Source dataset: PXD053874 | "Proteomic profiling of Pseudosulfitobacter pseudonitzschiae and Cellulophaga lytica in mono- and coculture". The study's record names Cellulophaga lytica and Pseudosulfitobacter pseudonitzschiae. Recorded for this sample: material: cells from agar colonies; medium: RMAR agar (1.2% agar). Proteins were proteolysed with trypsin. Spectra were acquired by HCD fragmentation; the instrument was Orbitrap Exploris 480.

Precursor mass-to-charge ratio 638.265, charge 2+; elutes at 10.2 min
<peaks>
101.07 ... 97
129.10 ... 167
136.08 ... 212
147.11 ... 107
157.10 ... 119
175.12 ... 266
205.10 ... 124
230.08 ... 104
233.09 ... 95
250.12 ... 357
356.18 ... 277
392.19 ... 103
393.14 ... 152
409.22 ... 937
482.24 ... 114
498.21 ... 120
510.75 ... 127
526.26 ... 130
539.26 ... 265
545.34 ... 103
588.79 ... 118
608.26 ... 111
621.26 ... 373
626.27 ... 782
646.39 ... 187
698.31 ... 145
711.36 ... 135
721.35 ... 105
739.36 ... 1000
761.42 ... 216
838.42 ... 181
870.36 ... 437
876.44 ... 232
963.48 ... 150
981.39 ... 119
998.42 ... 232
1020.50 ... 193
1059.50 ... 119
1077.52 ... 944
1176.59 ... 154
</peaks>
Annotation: 175.12 y1 +R; 526.26 y4 +STY; 698.31 y6 +GD; 870.36 y8 +GD; 998.42 y9 +Q; 981.39 y9-NH3; 250.12 a2; 101.07 immonium Q; 136.08 immonium Y
Best hit: NYQGDGDSTYR - 0.99
Modified residues: none | Formula: C52H74N16O22 | Matched intensity: 20% | Backbone bonds with an ion: 5 of 10 | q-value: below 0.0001 | From protein: succinate dehydrogenase (Celly_1407, F0RHX0)
Likely interfering peptide: TMGHAGAIVGGSDDTAQAKK (3+, m/z 638.98): 147.11 y1; 233.09 b2; 498.21 b5; 545.34 y5; 626.27 b7; 646.39 y6; 739.36 b8; 761.42 y7; 838.42 b9; 876.44 y8; 963.48 y9; 1020.50 y10; 1077.52 y11; 1176.59 y12